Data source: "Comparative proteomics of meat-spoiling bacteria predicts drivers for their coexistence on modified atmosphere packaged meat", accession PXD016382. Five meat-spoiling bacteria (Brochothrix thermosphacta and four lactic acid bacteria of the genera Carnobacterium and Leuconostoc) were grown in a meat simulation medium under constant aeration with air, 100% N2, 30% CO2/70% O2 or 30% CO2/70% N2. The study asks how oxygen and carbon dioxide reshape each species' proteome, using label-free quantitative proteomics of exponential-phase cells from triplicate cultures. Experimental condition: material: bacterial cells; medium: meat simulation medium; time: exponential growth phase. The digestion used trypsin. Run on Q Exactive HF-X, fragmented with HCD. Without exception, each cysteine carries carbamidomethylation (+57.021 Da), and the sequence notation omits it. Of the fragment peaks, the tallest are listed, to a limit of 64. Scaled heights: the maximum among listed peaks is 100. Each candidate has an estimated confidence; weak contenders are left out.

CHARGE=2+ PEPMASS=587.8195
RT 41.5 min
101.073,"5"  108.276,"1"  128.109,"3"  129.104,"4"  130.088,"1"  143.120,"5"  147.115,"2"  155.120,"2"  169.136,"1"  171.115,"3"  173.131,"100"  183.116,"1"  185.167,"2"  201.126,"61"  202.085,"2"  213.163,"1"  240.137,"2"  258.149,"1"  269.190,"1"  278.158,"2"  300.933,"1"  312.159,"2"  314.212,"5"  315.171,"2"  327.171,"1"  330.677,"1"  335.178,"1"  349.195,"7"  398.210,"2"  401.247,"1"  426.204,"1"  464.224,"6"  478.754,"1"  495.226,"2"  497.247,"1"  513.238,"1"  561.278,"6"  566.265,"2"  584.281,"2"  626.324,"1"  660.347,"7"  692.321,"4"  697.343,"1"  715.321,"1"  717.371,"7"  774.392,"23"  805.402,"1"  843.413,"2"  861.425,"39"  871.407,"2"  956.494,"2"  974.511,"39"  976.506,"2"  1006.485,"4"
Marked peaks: y1 +K (147.115) | y2 +M (278.158) | y3 +A (349.195) | y4 +D (464.224) | y6 +PV (660.347) | y6 2+ (330.677) | y7 +G (717.371) | y8 +G (774.392) | y9 +S (861.425) | y10 +L (974.511) | b2 +TV (201.126) | b3 +L (314.212) | b4 +S (401.247) | y1-H2O (129.104) | y1-NH3 (130.088) | y9-H2O (843.413) | y10-H2O (956.494) | y10-H2O 2+ (478.754) | b2-H2O (183.116) | a2 (173.131) | internal VL-CO (185.167) | internal SGG (202.085) | internal VL (213.163) | internal PVD (312.159) | internal LSGG (315.171)
Sequence: TVLSGGPVDAMK
How sure: very strong, 99%
Chemical formula: C50H87N13O17S
Calculated monoisotopic mass: 1173.6064 Da
Precursor mass error: +15.4 ppm
Intensity explained: 84%
Cleavages seen: 9 of 11
Measured neutral mass: 1173.624 Da
Order not shown by the fragments: T1-V2, P7-V8
Another precursor seems to contribute: AVSNIMPEGMK, charge 2, m/z 588.80; its peaks: b2 (171.115) | b3 (258.149) | y3 (335.178) | y5 (561.278) | y6 (692.321) | y7 (805.402) | y9 (1006.485)